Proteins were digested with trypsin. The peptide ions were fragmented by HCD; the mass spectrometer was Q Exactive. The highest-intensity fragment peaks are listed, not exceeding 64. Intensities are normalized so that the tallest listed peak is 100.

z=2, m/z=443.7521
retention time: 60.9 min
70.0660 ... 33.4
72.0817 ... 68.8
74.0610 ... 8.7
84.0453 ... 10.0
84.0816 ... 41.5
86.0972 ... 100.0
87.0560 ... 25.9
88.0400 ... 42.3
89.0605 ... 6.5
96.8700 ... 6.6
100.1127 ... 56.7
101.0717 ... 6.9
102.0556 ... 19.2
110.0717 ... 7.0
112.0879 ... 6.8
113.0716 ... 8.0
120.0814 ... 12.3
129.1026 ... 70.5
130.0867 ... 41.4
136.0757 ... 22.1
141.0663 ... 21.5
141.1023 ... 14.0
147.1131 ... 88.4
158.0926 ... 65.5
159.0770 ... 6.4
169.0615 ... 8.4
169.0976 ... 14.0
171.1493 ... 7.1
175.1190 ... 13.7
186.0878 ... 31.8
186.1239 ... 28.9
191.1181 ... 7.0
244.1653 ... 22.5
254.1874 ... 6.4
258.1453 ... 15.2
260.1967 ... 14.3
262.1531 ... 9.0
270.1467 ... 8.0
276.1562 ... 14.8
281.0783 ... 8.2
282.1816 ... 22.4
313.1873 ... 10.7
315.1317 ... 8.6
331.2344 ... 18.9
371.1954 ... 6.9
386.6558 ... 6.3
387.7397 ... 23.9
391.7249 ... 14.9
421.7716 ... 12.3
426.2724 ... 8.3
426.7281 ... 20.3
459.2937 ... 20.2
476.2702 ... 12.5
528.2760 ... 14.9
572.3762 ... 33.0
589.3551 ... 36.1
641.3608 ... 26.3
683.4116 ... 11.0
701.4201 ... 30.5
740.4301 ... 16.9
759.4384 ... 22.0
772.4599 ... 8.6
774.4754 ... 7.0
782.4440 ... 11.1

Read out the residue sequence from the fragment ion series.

The precursor's neutral mass is 885.490 Da, given m/z 443.7521 and charge 2+.

y series, C-terminal end first, starting from the mass of water plus a proton (19.018):
y1 147.1131: +128.0953 = K
y2 260.1967: +113.0836 = L/I
y3 331.2344: +71.0377 = A
y4 459.2937: +128.0593 = Q
y5 572.3762: +113.0825 = L/I
y6 701.4201: +129.0439 = E
y7 772.4599: +71.0398 = A
Beyond the last y ion, up to the whole peptide (MH+): 114.04 = N

Here is the b series, read from the N-terminus and starting from a proton (1.007):
b2 186.0878: +185.0805 = a mass that would fit A + N, or G + Q
b3 315.1317: +129.0439 = E

The matched peptide reads NAEIQAIK and has a calculated mass of 885.492 Da. Note that the steps do not separate L from I.

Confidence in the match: 99%
What each peak is:
| m/z | ion |
|---|---|
| 86.0972 | imm L/I |
| 147.1131 | y1 |
| 129.1026 | y1-H2O |
| 158.0926 | a2 |
| 84.0816 | imm K-NH3 |
| 130.0867 | y1-NH3 |
| 572.3762 | y5 |
| 186.0878 | b2 |
| 701.4201 | y6 |
| 87.0560 | a1 |
| 459.2937 | y4 |
| 102.0556 | imm E |
| 331.2344 | y3 |
| 260.1967 | y2 |
| 683.4116 | y6-H2O |
| 313.1873 | int. IQA |
| 84.0453 | imm E-H2O |
| 772.4599 | y7 |
| 315.1317 | b3 |
| 169.0615 | b2-NH3 |
| 426.2724 | int. IQAI |
| 371.1954 | int. EIQ |
| 101.0717 | imm Q |